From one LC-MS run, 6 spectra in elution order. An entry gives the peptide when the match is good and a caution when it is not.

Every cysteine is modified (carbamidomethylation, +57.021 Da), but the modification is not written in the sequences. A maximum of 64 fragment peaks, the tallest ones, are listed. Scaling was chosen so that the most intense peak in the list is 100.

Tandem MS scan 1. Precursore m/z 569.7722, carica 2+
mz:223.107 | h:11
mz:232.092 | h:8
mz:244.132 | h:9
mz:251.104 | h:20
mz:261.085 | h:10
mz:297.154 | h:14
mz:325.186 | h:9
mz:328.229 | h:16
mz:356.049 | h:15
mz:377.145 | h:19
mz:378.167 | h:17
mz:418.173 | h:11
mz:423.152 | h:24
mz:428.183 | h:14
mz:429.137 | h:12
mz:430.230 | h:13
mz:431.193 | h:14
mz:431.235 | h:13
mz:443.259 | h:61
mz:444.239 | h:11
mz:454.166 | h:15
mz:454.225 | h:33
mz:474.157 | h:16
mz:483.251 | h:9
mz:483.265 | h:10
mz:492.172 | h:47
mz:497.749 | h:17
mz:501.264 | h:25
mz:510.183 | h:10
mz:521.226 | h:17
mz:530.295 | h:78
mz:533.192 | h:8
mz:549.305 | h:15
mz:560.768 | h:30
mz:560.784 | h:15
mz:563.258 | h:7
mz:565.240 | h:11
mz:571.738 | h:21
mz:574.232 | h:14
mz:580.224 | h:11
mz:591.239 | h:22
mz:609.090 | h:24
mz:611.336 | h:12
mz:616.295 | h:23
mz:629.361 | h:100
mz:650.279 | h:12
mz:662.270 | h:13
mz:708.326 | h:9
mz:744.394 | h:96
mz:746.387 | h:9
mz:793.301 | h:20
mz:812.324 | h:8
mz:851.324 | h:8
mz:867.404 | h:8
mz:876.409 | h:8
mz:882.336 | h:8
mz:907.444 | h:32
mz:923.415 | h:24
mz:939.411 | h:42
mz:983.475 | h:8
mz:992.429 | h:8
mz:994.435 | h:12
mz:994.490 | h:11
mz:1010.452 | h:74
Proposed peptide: unassigned

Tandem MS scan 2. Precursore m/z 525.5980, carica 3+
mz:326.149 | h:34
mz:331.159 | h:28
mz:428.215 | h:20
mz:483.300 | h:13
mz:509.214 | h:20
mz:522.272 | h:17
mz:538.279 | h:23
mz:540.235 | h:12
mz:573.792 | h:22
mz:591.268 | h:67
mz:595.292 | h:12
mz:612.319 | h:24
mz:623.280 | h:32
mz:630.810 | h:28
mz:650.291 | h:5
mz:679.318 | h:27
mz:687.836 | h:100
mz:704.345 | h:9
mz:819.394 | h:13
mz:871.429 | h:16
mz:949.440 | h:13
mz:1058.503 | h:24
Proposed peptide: SLNNAKENINQDSK [90%]
Assignments:
  331.16 y3-H2O
  538.28 y9 2+
  573.79 y10 2+
  591.27 y5
  630.81 y11 2+
  679.32 y12-NH3 2+
  687.84 y12 2+
  704.35 y6
  871.43 b8
  1058.50 y9-NH3

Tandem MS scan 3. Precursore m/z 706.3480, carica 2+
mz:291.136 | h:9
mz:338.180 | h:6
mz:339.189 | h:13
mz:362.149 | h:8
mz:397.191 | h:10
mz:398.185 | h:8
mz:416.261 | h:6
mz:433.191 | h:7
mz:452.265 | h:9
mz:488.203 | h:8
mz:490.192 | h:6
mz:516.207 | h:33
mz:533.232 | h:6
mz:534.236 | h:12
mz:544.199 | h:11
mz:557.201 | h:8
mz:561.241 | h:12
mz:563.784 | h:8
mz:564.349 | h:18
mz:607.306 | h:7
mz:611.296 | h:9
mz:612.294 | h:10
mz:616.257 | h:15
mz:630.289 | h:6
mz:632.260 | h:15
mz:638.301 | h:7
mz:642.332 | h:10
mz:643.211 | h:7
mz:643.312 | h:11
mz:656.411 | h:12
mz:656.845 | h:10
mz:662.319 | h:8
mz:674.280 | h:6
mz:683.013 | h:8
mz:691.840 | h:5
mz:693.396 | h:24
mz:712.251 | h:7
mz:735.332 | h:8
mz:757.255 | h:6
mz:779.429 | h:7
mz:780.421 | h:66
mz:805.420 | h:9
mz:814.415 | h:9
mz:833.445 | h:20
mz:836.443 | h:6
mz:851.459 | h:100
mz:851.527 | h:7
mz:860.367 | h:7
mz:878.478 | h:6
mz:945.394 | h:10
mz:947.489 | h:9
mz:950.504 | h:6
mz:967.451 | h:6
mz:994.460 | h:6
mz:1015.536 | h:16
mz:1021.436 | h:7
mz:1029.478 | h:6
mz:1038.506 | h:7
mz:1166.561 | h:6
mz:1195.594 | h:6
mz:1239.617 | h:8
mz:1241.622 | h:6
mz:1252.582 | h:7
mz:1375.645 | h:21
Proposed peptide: TAN[-17.0265]QYASELIYR [45%] / TANQ[-17.0265]YASELIYR [25%]
Assignments (best match):
  338.18 y2
  533.23 a5
  544.20 b5-NH3
  561.24 b5
  564.35 y4
  611.30 y10-H2O 2+
  632.26 b6
  693.40 y5
  780.42 y6
  833.45 y7-H2O
  851.46 y7
  1239.62 y10

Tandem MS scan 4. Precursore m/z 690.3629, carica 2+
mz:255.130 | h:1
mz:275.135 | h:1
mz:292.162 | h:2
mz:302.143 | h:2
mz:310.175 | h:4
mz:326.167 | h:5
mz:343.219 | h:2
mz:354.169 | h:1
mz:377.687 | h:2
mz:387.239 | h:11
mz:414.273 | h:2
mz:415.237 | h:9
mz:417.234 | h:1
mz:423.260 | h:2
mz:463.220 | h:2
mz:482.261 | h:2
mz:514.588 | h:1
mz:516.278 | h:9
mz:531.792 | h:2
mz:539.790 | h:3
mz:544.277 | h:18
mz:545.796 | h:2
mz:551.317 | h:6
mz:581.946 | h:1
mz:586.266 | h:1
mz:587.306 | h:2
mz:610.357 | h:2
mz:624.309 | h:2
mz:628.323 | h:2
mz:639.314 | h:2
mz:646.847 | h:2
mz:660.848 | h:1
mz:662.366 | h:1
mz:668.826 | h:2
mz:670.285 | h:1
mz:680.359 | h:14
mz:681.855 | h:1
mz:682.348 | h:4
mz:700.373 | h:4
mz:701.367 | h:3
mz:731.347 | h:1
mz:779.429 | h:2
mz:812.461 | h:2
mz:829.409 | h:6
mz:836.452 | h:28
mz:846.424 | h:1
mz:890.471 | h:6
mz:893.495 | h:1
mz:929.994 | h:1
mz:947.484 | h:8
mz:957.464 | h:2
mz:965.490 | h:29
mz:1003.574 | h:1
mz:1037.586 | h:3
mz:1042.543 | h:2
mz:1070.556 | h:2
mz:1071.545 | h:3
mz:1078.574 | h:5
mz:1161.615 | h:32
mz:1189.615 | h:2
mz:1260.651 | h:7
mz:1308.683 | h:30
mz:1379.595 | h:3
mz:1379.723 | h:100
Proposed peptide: AFT[-18.0106]LEGVEQIYK [90%]
Assignments:
  310.18 y2
  387.24 a4
  415.24 b4
  423.26 y3
  516.28 a5
  539.79 y9 2+
  544.28 b5
  551.32 y4
  680.36 y5
  681.86 p-NH3 2+
  682.35 b7-H2O
  700.37 b7
  779.43 y6
  829.41 b8
  836.45 y7
  947.48 y8-H2O
  957.46 b9
  965.49 y8
  1070.56 b10
  1078.57 y9
  1161.62 y10
  1308.68 y11
  1379.72 p

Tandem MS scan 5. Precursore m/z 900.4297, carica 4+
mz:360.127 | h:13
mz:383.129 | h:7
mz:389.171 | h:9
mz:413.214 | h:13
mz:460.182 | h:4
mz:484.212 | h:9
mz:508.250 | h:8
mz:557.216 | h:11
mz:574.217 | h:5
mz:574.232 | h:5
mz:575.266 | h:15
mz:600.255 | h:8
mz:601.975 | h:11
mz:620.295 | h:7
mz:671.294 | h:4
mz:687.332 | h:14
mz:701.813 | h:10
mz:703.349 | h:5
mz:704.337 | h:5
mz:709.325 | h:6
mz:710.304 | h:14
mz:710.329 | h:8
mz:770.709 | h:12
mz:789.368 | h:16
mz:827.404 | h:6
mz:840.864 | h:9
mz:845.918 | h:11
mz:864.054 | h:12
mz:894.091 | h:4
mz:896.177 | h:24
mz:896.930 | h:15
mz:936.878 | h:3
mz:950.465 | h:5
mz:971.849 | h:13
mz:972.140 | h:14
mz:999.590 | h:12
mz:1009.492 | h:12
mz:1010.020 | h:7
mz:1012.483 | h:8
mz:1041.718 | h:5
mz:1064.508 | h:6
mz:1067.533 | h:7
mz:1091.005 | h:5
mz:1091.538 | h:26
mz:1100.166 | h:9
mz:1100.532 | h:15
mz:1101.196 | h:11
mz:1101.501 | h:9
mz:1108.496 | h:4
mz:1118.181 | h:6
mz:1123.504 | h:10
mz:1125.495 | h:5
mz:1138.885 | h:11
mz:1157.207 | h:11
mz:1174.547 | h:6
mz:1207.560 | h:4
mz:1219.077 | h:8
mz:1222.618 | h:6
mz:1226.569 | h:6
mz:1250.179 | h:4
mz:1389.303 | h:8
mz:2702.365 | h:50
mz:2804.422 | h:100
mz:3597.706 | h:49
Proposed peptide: ADICNLPFKDNEYDVILCNHVLEHIPDDTK at M+1 [90%]
Assignments:
  413.21 y7 2+
  460.18 b4
  574.23 b5
  575.27 y5
  601.98 y15 3+
  709.33 b12 2+
  770.71 y19 3+
  789.37 y13 2+
  845.92 y14 2+
  1009.49 y17 2+
  1067.53 y9
  1091.01 b18 2+
  1174.55 b10
  1207.56 b20-H2O 2+
  3597.71 p

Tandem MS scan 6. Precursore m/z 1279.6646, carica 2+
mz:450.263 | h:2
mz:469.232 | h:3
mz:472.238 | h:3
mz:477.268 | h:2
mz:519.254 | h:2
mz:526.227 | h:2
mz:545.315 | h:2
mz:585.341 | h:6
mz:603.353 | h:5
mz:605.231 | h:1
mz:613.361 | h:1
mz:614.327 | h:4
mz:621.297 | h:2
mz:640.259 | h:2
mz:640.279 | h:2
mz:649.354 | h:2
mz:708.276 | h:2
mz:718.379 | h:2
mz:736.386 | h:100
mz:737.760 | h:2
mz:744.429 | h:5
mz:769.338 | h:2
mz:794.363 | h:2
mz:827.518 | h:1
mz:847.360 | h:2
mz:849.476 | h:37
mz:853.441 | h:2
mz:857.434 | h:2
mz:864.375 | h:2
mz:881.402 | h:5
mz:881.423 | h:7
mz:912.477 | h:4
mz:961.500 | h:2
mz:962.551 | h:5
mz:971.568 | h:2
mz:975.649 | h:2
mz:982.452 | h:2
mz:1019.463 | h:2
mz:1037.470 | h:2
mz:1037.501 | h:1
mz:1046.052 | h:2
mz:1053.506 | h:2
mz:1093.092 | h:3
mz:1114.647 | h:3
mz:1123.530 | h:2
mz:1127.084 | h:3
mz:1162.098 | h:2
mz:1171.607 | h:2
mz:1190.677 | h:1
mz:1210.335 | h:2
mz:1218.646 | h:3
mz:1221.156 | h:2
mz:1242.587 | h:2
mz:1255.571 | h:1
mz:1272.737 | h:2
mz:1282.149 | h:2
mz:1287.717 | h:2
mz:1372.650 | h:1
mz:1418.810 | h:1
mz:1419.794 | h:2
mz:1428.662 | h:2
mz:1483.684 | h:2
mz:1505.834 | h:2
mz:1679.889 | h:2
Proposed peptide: NTYFNQITASTQGGLIIPGIYSLS [90%]
Assignments:
  469.23 y4
  526.23 b4
  640.28 b5
  718.38 y7-H2O
  736.39 y7
  849.48 y8
  864.38 b7-NH3
  881.42 b7
  962.55 y9
  982.45 b8
  1053.51 b9
  1114.65 y11-H2O
  1123.53 b10-NH3
  1418.81 y14
  1483.68 b14
  1505.83 y15

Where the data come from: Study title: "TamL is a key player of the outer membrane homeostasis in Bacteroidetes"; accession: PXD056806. The sample was sourced from Flavobacterium johnsoniae. Sample details: medium: CYE medium. Proteins were subjected to digestion with trypsin. Spectra were acquired on timsTOF Pro.